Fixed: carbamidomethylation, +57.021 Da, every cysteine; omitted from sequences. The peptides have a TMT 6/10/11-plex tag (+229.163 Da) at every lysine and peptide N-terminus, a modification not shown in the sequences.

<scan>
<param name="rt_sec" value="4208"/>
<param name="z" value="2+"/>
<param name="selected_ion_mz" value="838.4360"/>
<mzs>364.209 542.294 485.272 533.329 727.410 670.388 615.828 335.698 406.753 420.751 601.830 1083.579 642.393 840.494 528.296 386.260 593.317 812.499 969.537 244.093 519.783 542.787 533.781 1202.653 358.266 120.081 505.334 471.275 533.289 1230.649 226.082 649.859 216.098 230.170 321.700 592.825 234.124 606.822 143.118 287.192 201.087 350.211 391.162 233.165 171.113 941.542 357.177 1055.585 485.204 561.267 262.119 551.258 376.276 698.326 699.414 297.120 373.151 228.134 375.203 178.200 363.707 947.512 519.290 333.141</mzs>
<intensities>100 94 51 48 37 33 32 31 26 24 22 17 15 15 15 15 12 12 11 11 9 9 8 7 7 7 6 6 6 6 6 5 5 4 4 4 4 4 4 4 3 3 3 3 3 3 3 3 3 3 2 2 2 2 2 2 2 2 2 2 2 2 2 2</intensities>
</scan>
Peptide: GVFHGIENFINEA
ID confidence: 99%
Also possible: -
Theoretical neutral mass: 1674.8569 Da
Share of listed intensity explained: 66%
Bonds covered: 10 of 12
Observed mass: 1674.857 Da
Assignments: {"imm. F": 120.081, "int. GI-CO": 143.118, "int. GI": 171.113, "y2-H2O": 201.087, "int. EN-CO": 216.098, "int. EN-H2O": 226.082, "int. IN": 228.134, "whole tag": 230.170, "int. NF-CO": 234.124, "int. EN": 244.093, "int. NF": 262.119, "b1": 287.192, "y3": 333.141, "int. IEN": 357.177, "a2": 358.266, "int. ENF-H2O": 373.151, "int. NFI": 375.203, "b2": 386.260, "int. ENF": 391.162, "b6²⁺": 420.751, "b7²⁺": 485.272, "a3": 505.334, "b8-H2O²⁺": 533.289, "b3": 533.329, "b8-NH3²⁺": 533.781, "b8²⁺": 542.294, "b9-H2O²⁺": 606.822, "b9²⁺": 615.828, "a4": 642.393, "b4": 670.388, "a5": 699.414, "b5": 727.410, "a6": 812.499, "b6": 840.494, "a7": 941.542, "b7": 969.537, "a8": 1055.585, "b8": 1083.579, "a9": 1202.653, "b9": 1230.649}

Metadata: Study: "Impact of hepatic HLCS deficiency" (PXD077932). The biological material was derived from Mus musculus. Protein digestion was performed with trypsin. The measurements used Orbitrap Fusion Lumos as the mass spectrometer and HCD for fragmentation.